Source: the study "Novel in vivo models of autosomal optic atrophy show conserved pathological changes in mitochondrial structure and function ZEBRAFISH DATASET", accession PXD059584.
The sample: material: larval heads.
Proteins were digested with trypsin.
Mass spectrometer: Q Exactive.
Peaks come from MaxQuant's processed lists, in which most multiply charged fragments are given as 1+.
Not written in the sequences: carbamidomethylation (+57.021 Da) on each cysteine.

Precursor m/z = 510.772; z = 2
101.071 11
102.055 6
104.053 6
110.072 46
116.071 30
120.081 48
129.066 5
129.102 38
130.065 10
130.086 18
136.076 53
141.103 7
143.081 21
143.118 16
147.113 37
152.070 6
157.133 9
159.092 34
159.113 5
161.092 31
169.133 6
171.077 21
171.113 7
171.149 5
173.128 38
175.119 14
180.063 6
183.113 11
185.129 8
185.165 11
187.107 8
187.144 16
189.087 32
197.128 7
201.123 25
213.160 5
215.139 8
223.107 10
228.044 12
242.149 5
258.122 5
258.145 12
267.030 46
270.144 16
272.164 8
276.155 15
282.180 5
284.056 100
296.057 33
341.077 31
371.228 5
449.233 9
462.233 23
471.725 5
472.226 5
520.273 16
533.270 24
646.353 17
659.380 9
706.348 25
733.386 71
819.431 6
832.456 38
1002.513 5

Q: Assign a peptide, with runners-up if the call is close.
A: STVSLAWEK
Confidence: 99%

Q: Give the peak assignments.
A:
102.06  Imm-E
129.10  y1-H2O
130.09  y1-NH3
147.11  y1
159.09  Imm-W
161.09  a2
171.08  b2-H2O
189.09  b2
258.15  y2-H2O
270.14  b3-H2O
276.16  y2
371.23  internal-VSLA
462.23  y3
533.27  y4
646.35  y5
733.39  y6
832.46  y7